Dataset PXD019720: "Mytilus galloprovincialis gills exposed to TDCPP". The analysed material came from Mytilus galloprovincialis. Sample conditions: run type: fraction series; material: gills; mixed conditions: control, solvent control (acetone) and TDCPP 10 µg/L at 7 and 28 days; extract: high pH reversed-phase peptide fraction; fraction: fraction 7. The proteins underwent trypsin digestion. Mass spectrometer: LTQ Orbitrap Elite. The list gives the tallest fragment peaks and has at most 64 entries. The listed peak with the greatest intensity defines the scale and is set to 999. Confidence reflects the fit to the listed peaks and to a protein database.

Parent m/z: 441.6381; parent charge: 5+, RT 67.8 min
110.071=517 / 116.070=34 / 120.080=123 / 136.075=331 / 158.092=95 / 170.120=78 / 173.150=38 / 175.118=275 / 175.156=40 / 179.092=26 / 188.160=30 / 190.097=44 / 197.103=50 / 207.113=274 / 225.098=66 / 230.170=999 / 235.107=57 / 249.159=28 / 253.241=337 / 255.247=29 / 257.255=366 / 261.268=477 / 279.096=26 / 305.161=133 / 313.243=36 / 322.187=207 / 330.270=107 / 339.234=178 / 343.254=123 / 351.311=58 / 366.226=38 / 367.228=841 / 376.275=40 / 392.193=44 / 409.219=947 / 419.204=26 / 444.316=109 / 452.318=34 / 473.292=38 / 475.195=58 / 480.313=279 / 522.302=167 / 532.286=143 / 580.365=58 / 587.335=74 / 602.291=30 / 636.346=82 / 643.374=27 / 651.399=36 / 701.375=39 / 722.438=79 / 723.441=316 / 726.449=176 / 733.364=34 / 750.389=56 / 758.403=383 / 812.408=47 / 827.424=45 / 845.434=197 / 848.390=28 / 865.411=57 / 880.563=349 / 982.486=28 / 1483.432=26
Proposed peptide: (tmt)-HIYDSHK(tmt)DNNISFR [confident]
PTMs: a TMT 6/10/11-plex tag on the N-terminus and a TMT 6/10/11-plex tag on K7 | Formula: C92[13C]8H152N26[15N]2O28 | Precursor mass error: +0.1 ppm | Bond coverage: 13 of 13 | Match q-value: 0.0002 | Protein match: glutamine--fructose-6-phosphate transaminase (isomerizing) (MGAL_10B057027, A0A8B6ETS8) | Position in protein: 163-176 | Organism: Mytilus galloprovincialis | Neutral mass: 2203.154 Da
Peak assignments:
- 110.071: immonium H
- 120.080: immonium F
- 136.075: immonium Y
- 158.092: y1-NH3
- 175.118: y1
- 197.103: int(SH-CO)
- 207.113: int(SF-CO)
- 225.098: int(SH)
- 230.170: whole tag
- 235.107: int(SF)
- 279.096: int(YD)
- 305.161: y2-NH3
- 322.187: y2
- 339.234: a1
- 367.228: b1
- 392.193: y3-NH3
- 409.219: y3
- 452.318: a2
- 473.292: int(K(tmt)D)
- 480.313: b2
- 522.302: y4
- 587.335: int(K(tmt)DN)
- 636.346: y5
- 643.374: b3
- 701.375: int(K(tmt)DNN)
- 733.364: y6-NH3
- 750.389: y6
- 758.403: b4
- 827.424: b5-H2O
- 845.434: b5
- 848.390: y7-NH3
- 865.411: y7
- 982.486: b6